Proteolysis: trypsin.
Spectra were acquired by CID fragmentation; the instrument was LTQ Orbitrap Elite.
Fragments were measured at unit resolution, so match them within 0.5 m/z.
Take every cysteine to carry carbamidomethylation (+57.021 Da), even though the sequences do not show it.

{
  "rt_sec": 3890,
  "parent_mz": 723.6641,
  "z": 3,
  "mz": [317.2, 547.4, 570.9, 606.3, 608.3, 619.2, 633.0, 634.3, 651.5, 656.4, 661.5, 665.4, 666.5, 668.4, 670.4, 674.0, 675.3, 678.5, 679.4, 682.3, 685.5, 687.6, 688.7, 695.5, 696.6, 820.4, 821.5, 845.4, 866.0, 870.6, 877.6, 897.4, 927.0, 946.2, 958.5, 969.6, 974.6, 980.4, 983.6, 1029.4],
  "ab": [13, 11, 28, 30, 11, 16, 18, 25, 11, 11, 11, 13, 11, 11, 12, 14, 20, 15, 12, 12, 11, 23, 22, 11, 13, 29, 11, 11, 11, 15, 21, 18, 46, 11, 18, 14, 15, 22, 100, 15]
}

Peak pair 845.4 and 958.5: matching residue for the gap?
Gap: 113.1 | Match: leucine or isoleucine (L/I) | Residue mass: 113.1

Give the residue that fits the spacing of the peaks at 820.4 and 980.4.
For a gap of 160.0, the match is cysteine (C) with carbamidomethylation, with residue mass 160.0.

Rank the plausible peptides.
VTHGDDYGIACCVSSMVIGK, 0.99

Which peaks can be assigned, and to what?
[(317.2, "y3"), (547.4, "y5"), (570.9, "y10^2"), (606.3, "y11^2"), (634.3, "y6"), (675.3, "b12^2"), (820.4, "y8"), (821.5, "y8 iso1"), (845.4, "b8"), (877.6, "b16^2"), (927.0, "b17^2"), (958.5, "b9"), (974.6, "b18-H2O^2"), (980.4, "y9"), (983.6, "b18^2"), (1029.4, "b10")]